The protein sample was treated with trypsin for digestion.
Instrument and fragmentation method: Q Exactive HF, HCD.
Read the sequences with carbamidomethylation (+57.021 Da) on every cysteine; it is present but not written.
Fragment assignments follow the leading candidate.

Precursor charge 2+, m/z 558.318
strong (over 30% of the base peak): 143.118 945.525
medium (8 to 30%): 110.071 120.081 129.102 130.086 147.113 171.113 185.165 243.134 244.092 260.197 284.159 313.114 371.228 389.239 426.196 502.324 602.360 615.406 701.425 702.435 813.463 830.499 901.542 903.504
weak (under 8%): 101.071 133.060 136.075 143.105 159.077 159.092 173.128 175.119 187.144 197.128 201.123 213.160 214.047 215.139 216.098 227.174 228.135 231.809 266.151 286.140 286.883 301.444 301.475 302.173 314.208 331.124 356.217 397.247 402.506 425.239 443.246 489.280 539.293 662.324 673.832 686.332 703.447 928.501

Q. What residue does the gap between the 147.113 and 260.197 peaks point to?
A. The spacing of 113.084 matches leucine or isoleucine (L/I), whose residue mass is 113.084.

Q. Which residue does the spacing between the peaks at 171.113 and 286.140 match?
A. Gap of 115.027 observed, consistent with residue mass 115.027 for aspartate (D).

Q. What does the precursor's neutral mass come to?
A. The m/z less the proton mass (1.00728), all multiplied by 2, is 1114.621 Da.

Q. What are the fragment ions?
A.
| m/z | ion |
|---|---|
| 101.071 | Imm-Q |
| 129.102 | y(1)-H2O+ |
| 130.086 | y(1)-NH3+ |
| 143.118 | a(2)+ |
| 147.113 | y(1)+ |
| 171.113 | b(2)+ |
| 173.128 | int(SL-CO) |
| 201.123 | int(SL) |
| 215.139 | int(LE-CO) |
| 216.098 | int(QS) |
| 227.174 | int(LL) |
| 243.134 | int(LE) |
| 244.092 | int(DQ) |
| 260.197 | y(2)+ |
| 286.140 | b(3)+ |
| 313.114 | int(DQS-H2O) |
| 314.208 | int(SLL) |
| 331.124 | int(DQS) |
| 356.217 | int(LLE) |
| 371.228 | y(3)-H2O+ |
| 389.239 | y(3)+ |
| 443.246 | int(SLLE) |
| 502.324 | y(4)+ |
| 615.406 | y(5)+ |
| 702.435 | y(6)+ |
| 813.463 | y(7)-NH3+ |
| 830.499 | y(7)+ |
| 928.501 | y(8)-NH3+ |
| 945.525 | y(8)+ |

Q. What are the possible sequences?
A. AVDQSLLELK (99%)

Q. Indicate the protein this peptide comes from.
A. Lysophosphatidic acid phosphatase type 6 (ACP6, A0A8D0UXD9), residues 42 to 51; the same sequence is also encoded elsewhere (other genes: 3).

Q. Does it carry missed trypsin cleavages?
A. Missed sites: 0.